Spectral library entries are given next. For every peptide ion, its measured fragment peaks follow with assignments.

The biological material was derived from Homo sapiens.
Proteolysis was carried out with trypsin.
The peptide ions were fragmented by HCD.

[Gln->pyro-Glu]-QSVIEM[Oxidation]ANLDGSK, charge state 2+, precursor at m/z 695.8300
110.072 133
120.081 248
129.102 276 y1-H2O
130.086 122 y1-NH3
136.076 120
147.113 252 y1
185.164 258
199.181 124
215.140 250 internal IE-CO
227.175 123
234.145 158 y2
243.133 395 internal IE
252.134 191
259.074 242 internal EM[Oxidation]-H2O
270.146 114 a3
277.086 178 internal EM[Oxidation]
280.130 150 b3-H2O
291.166 783 y3
298.141 132 b3
383.229 524 a4
390.172 112 internal IEM[Oxidation]
406.194 582 y4
411.225 365 b4
519.276 395 y5
540.266 128 b5
633.320 583 y6
687.314 111
704.358 999 y7
723.377 140
787.395 627 y8-CH4SO
851.391 561 y8
895.428 272
898.425 334
916.437 672 y9-CH4SO
962.425 206 y9-H2O
966.464 335
980.433 585 y9
1029.524 111 y10-CH4SO
1094.571 123
1166.590 143
Match confidence: 99%

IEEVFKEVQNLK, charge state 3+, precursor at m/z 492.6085
110.071 204
120.081 828 imm. F
129.102 816 y1-H2O
130.087 156 y1-NH3
136.076 589
147.113 211 y1
159.092 178
175.119 611
183.113 176
185.165 676
187.144 999
191.082 133
200.139 206
201.123 322
213.160 260
215.139 508 a2
219.150 157
228.134 224
233.166 151
243.135 178 b2
259.092 337
276.171 151
327.203 249
340.152 111
486.307 225
535.288 126
543.326 710
601.370 169 y5
632.346 128
633.348 164
654.303 211
656.409 290
730.410 312 y6
753.436 119
768.325 252
769.334 610
770.461 734
858.505 244 y7
883.538 112
1005.565 263 y8
Match confidence: 99%

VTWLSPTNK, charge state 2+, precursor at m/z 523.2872
110.071 138
113.071 127
120.081 208
128.107 217
129.066 96
129.102 279 y1-H2O
132.081 90
133.043 105
136.076 261
143.118 241
147.113 121 y1
159.091 999 imm. W
170.061 125
173.128 451 a2
175.119 257
185.165 158
186.123 140
187.087 95
201.123 238 b2
204.080 146
255.149 88
260.140 140 internal TW-CO
261.156 169 y2
262.086 92
272.174 164
288.134 106 internal TW
290.146 92
362.203 112 y3
369.191 123 b3-H2O
441.246 101 y4-H2O
459.256 564 y4
482.218 135
516.294 445
528.280 94 y5-H2O
546.287 556 y5
615.363 123
659.372 398 y6
803.425 122
812.439 150
845.449 229 y7
Match confidence: 99%

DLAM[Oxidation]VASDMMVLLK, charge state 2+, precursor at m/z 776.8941
110.072 236
120.081 707
122.969 220
128.395 193
129.102 212 y1-H2O
136.077 596
138.056 328
147.113 322 y1
159.092 257
175.119 355
201.124 915 a2
219.081 455 internal AM[Oxidation]
229.119 653 b2
252.052 245
300.157 999 b3
360.162 205
373.280 242 y3
383.720 235
433.184 253
447.192 430 b4
635.240 234
748.344 262
928.510 234
936.494 413 y8
1007.527 634 y9
1106.609 449
Match confidence: 99%